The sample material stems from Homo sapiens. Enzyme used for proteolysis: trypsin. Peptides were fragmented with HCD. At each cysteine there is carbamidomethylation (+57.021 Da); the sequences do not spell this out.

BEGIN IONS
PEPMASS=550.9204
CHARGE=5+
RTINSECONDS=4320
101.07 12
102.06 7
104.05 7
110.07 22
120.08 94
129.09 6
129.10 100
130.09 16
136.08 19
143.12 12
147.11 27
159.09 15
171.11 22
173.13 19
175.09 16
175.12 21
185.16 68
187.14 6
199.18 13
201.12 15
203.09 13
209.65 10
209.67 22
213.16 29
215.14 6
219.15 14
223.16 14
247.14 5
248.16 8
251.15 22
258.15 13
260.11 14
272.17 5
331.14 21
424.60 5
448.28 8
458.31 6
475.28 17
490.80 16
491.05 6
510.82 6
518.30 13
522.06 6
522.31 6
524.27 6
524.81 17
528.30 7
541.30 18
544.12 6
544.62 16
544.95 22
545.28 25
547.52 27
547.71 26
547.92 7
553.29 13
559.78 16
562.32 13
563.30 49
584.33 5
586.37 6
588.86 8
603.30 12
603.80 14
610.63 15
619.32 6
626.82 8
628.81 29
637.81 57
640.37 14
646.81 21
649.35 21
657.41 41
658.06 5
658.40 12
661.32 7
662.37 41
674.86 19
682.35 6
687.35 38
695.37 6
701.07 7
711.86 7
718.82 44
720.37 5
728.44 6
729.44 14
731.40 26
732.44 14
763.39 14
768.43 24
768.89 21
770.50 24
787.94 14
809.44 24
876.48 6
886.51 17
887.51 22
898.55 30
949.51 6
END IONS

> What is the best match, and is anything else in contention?
- HILTGKEVAVKIIDKTQLNSSSLQK - confident

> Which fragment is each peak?
129.10 y(1)-H2O | 147.11 y(1) | 547.52 parent-NH3^5 | 731.40 y(13)++ | 251.15 b(2) | 110.07 immonium H | 649.35 y(6) | 674.86 y(12)++ | 475.28 y(4) | 524.81 b(10)++ | 130.09 y(1)-NH3 | 787.94 y(14)++ | 763.39 y(7) | 223.16 a(2) | 258.15 y(2)-NH3 | 562.32 y(5) | 553.29 y(10)++ | 101.07 immonium Q | 658.40 y(18)+++ isotope | 588.86 b(11)++ | 701.07 y(19)+++ | 102.06 immonium E | 876.48 y(8) | 522.31 b(5) | 658.06 y(18)+++

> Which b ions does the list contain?
b2, b5, b10 and b11.

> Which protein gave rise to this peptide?
Serine/threonine-protein kinase MARK2 (MARK2, Q7KZI7), residues 72 to 96.

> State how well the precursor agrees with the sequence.
The error is -1.7 ppm relative to the theoretical m/z of 550.9213.

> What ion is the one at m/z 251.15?
For m/z 251.15, the assignment is b(2): the first 2 residues (HI), charge 1+.